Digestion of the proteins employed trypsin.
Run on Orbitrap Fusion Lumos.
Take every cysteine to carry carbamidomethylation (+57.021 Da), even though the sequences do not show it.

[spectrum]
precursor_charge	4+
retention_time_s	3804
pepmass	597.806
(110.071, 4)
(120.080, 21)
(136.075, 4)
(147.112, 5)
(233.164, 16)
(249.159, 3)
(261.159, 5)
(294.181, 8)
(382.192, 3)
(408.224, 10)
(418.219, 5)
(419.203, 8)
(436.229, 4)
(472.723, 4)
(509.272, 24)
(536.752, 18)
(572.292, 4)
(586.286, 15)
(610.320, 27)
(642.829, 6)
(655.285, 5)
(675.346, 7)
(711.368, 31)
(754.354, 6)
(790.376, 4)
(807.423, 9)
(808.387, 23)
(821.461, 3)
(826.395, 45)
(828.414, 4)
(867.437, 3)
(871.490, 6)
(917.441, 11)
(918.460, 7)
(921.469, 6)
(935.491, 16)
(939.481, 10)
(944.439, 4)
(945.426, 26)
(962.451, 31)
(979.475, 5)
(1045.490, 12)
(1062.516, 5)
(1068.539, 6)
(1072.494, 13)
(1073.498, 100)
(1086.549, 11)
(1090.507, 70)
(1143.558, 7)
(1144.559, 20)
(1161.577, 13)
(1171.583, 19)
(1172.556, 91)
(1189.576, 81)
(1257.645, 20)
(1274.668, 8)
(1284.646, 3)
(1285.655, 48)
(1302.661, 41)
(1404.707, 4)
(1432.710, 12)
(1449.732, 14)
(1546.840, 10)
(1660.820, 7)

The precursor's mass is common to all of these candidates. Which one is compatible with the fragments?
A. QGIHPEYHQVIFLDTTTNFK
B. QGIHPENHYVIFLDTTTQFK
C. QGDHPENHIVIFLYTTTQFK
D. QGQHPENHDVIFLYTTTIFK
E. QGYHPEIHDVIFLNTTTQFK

The answer is A. Matched b and y ions stand at 15 for A, 3 for B, 2 for C, 3 for D and 3 for E.

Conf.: 99%
Peak annotations:
m/z 110.071: imm H
m/z 120.080: imm F
m/z 136.075: imm Y
m/z 147.112: y1
m/z 233.164: IF-CO internal
m/z 261.159: IF internal
m/z 294.181: y2
m/z 408.224: y3
m/z 418.219: b4-H2O
m/z 419.203: b4-NH3
m/z 436.229: b4
m/z 472.723: b8-H2O++
m/z 509.272: y4
m/z 536.752: b9-H2O++
m/z 586.286: b10-H2O++
m/z 610.320: y5
m/z 642.829: b11-H2O++
m/z 655.285: PEYHQ internal
m/z 711.368: y6
m/z 754.354: PEYHQV internal
m/z 808.387: y7-H2O
m/z 826.395: y7
m/z 921.469: y8-H2O
m/z 939.481: y8
m/z 944.439: b8-H2O
m/z 945.426: b8-NH3
m/z 962.451: b8
m/z 1062.516: a9
m/z 1068.539: y9-H2O
m/z 1072.494: b9-H2O
m/z 1086.549: y9
m/z 1090.507: b9
m/z 1161.577: a10
m/z 1172.556: b10-NH3
m/z 1189.576: b10
m/z 1274.668: a11
m/z 1284.646: b11-H2O
m/z 1302.661: b11
m/z 1432.710: b12-NH3
m/z 1449.732: b12
m/z 1660.820: b14-NH3